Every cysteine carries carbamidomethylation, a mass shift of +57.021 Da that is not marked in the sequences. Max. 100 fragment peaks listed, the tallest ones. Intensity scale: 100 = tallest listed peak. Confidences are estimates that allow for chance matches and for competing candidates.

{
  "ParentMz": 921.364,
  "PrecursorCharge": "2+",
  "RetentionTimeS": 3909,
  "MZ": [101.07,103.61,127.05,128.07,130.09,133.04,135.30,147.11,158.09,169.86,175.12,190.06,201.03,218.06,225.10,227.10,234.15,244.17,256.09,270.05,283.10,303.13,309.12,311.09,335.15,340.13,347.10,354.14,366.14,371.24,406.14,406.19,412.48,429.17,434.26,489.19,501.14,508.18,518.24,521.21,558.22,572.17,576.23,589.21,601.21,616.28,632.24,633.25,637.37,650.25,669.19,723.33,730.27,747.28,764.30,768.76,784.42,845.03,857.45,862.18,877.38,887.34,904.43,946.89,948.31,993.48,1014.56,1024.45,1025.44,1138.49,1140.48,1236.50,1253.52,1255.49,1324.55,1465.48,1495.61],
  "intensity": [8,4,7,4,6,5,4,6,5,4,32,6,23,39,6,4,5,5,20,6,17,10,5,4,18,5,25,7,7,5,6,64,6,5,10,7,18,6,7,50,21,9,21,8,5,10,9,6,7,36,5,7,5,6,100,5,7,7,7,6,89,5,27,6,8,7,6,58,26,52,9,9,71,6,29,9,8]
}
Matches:
#1 GCEGNAN(+0.98)NFLNEDACR [98%]
Molecular formula: C71H108N24O30S2
Share of listed intensity explained: 62%
Backbone bonds with an ion: 13 of 15
Protein: WAP four-disulfide core domain protein 8 (WFDC8, Q8IUA0)
Taxon: Homo sapiens
Stretches of unproven order: G1-C2, G4-N5
Fragment matches: imm(C(cam)) = 133.04, y1-NH3+ = 158.09, y1+ = 175.12, a2+ = 190.06, b2+ = 218.06, y2+ = 335.15, b3+ = 347.10, y3+ = 406.19, b5-NH3+ = 501.14, y4+ = 521.21, b6-NH3+ = 572.17, b6+ = 589.21, y5-H2O+ = 632.24, y5+ = 650.25, y6-NH3+ = 747.28, y6+ = 764.30, y7+ = 877.38, b9-NH3+ = 948.31, y8+ = 1024.45, y9+ = 1138.49, y10+ = 1253.52, y11+ = 1324.55, y13+ = 1495.61

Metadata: Species: Homo sapiens. Sample conditions: material: ejaculated spermatozoa. The digestion used trypsin. Note that fragmentation was by HCD.